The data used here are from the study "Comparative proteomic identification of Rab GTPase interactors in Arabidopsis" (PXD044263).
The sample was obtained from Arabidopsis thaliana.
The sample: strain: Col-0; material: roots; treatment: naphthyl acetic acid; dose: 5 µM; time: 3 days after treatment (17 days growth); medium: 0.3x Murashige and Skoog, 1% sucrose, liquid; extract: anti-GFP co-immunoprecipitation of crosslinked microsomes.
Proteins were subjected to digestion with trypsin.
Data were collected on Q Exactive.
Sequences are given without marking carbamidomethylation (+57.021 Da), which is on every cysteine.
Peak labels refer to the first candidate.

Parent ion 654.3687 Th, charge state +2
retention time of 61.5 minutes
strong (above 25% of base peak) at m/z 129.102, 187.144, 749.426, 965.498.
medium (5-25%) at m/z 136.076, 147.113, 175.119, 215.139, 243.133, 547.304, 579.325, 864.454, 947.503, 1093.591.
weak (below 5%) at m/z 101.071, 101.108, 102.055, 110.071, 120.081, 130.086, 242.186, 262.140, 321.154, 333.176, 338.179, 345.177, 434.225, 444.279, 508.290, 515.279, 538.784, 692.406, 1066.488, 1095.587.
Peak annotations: K immonium = 101.11, Y immonium = 136.08, y1 = 175.12, a2 = 187.14, b2 = 215.14, LK internal = 242.19, y2-NH3 = 321.15, y2 = 338.18, KTD internal = 345.18, b4 = 444.28, y4 = 508.29, y10-NH3^2 = 538.78, y10^2 = 547.30, y5 = 579.33, y6 = 692.41, y7 = 749.43, y8 = 864.45, y9-H2O = 947.50, y9 = 965.50, y10 = 1093.59
Proposed peptide: TLKTDGIAGLYR
Estimated probability: 0.99
Other possibilities: none in contention
Mods: none | Monoisotopic mass: 1306.7245 Da | Error: -1.3 ppm | Matched intensity: 64% | Bond coverage: 9 of 11 | Precursor neutral mass: 1306.723 Da